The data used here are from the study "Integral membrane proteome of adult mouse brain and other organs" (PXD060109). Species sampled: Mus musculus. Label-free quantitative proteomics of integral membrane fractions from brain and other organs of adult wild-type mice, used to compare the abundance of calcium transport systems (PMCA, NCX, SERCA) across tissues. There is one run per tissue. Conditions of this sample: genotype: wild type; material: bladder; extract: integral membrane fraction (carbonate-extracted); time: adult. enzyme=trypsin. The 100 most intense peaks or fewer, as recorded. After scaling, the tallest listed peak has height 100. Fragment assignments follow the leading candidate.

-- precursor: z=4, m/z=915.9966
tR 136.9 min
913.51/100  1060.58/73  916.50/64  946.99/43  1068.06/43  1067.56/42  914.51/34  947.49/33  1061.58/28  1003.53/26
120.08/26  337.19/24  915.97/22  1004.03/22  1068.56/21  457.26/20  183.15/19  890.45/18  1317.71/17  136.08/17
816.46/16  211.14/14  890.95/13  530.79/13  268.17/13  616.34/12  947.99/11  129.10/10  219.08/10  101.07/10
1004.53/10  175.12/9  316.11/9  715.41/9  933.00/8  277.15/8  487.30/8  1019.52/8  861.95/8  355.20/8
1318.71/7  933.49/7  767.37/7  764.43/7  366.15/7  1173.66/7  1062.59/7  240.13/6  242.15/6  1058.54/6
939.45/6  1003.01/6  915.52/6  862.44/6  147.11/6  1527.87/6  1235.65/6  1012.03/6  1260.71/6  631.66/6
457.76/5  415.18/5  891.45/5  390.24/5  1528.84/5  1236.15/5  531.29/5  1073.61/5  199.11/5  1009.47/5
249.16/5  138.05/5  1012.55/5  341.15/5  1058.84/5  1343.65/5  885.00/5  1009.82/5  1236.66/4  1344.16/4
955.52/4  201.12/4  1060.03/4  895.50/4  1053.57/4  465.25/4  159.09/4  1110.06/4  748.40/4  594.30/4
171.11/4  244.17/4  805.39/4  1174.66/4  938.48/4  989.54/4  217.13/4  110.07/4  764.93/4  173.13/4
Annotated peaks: 175.12 (y1) | 487.30 (y4) | 616.34 (y5) | 715.41 (y6) | 816.46 (y7) | 913.51 (y8) | 457.26 (y8++) | 1060.58 (y9) | 530.79 (y9++) | 1173.66 (y10) | 1260.71 (y11) | 1317.71 (y12) | 1527.87 (y14) | 764.43 (y14++) | 885.00 (y16++) | 219.08 (b2) | 366.15 (b3) | 939.45 (b8) | 805.39 (b14++) | 861.95 (b15++) | 890.45 (b16++) | 946.99 (b17++) | 631.66 (b17+++) | 1003.53 (b18++) | 1067.56 (b19++) | 895.50 (y8-H2O) | 938.48 (b17-NH3++) | 1235.65 (b23-H2O++) | 171.11 (int. IG) | 173.13 (int. SI-CO) | 183.15 (int. PL-CO) | 199.11 (int. PT) | 201.12 (int. SI) | 211.14 (int. PL) | 242.15 (int. IQ) | 268.17 (int. PLG) | 337.19 (int. EKP-H2O) | 355.20 (int. EKP) | 101.07 (immonium Q) | 110.07 (immonium H) | 120.08 (immonium F) | 457.76 (y8++ M+1) | 531.29 (y9++ M+1) | 764.93 (y14++ M+1) | 890.95 (b16++ M+1) | 891.45 (b16++ M+2) | 914.51 (y8 M+1) | 915.52 (y8 M+2) | 947.49 (b17++ M+1) | 947.99 (b17++ M+2) | 1004.03 (b18++ M+1) | 1004.53 (b18++ M+2) | 1061.58 (y9 M+1) | 1062.59 (y9 M+2) | 1068.06 (b19++ M+1) | 1068.56 (b19++ M+2) | 1174.66 (y10 M+1) | 1236.15 (b23-H2O++ M+1) | 1318.71 (y12 M+1)
Best hit: AM[+15.9949]FPPHLEKPTLAC[+57.0215]IGLIQPLGSIFPTVELQAR (confidence 0.99)
Molecular formula: C168H270N42O45S2
Matched intensity: 74%
Cleavages seen: 19 of 32
Source protein: Dimethylaniline monooxygenase [N-oxide-forming] 2 (Fmo2, Q8K2I3)
Precursor neutral mass: 3659.957 Da